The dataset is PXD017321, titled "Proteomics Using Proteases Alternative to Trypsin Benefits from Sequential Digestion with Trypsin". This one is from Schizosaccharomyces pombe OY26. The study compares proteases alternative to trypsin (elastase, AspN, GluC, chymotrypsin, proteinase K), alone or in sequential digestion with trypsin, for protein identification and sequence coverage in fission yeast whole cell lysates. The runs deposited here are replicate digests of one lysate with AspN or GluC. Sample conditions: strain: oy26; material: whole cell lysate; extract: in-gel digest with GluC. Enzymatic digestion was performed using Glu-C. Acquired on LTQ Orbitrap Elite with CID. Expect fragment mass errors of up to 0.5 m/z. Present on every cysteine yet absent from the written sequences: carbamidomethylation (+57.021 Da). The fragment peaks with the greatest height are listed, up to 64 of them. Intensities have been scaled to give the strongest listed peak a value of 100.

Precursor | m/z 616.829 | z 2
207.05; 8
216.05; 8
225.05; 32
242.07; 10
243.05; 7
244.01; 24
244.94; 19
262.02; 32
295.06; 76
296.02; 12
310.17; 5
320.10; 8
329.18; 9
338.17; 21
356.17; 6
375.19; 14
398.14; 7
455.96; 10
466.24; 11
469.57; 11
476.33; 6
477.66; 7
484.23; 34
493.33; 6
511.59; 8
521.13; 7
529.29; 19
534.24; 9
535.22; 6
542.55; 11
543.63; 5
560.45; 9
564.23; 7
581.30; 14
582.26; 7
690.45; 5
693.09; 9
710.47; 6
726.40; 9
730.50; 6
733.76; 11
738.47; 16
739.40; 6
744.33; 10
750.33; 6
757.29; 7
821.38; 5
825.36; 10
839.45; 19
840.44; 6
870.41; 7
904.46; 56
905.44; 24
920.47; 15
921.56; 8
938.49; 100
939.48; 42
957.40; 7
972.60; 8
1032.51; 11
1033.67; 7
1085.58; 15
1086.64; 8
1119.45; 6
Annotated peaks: 295.06 is y2, 329.18 is b3, 466.24 is b5-NH3, 560.45 is y11++, 581.30 is b6-NH3, 582.26 is b6-NH3 13C, 726.40 is b8, 750.33 is y7, 821.38 is b9-H2O, 839.45 is b9, 840.44 is b9 13C, 904.46 is y9, 905.44 is y9 13C, 920.47 is b10-H2O, 938.49 is b10, 939.48 is b10 13C, 1032.51 is y10, 1033.67 is y10 13C, 1085.58 is b11, 1086.64 is b11 13C, 1119.45 is y11
Putative peptide: ISKPGN(+0.98)GALVFE
How sure: 90%
Modified residues: deamidation on N6 | Molecular formula: C56H89N13O18 | Monoisotopic mass: 1231.6449 Da | Explained intensity: 49% | Bonds covered: 8 of 11 | Taxon: Schizosaccharomyces pombe | Precursor neutral mass: 1231.643 Da | Residues the ladder does not order: P4-G5, N6-A8